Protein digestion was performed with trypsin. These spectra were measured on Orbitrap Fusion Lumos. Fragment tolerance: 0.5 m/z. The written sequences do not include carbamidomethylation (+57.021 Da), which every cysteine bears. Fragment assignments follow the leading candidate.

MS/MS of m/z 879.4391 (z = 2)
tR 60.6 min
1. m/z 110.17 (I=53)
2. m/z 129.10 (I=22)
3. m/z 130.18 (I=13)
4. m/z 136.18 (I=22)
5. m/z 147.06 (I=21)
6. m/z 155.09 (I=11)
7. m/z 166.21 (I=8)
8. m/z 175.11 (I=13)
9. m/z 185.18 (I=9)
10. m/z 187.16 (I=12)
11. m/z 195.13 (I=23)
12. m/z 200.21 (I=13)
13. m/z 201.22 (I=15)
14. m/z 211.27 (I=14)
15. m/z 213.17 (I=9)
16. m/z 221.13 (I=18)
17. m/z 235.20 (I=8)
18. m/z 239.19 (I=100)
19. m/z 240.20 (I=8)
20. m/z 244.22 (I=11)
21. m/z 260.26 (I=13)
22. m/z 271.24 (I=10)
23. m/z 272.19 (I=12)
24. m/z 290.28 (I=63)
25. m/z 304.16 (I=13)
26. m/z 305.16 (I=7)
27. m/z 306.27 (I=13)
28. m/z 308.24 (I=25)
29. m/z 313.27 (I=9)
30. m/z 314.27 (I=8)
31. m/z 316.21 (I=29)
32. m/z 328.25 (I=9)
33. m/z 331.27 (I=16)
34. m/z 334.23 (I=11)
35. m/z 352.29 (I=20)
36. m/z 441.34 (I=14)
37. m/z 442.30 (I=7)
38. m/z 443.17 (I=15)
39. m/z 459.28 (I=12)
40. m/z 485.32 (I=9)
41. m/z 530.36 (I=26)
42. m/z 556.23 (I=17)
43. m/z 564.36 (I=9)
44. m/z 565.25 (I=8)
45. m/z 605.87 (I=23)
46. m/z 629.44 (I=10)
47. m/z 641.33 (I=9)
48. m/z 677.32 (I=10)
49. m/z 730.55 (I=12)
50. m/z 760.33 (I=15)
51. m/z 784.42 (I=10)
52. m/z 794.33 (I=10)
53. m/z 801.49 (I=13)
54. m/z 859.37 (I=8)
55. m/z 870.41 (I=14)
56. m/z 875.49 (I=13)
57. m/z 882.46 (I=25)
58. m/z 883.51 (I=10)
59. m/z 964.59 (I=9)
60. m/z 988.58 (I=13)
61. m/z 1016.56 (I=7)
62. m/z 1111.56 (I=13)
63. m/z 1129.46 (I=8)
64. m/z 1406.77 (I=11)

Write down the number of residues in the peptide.
Its length is 16 residues.

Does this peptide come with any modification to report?
No.

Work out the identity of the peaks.
147.06 is y1, 260.26 is y2, 331.27 is y3, 459.28 is y4, 530.36 is y5, 629.44 is y6, 730.55 is y7, 801.49 is y8, 964.59 is y9, 1406.77 is y13, 760.33 is y14^2, 239.19 is b2, 352.29 is b3, 564.36 is b5, 794.33 is b7, 1129.46 is b10, 129.10 is y1-H2O, 313.27 is y3-H2O, 441.34 is y4-H2O, 221.13 is b2-H2O, 334.23 is b3-H2O, 1111.56 is b10-H2O, 211.27 is a2, 870.41 is precursor-H2O^2, 136.18 is Y immonium

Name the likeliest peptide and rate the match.
#1 HTLPDDDYATVAQALK 99%

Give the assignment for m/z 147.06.
Peak at m/z 147.06, assigned y1: the last residue (K), charge 1+.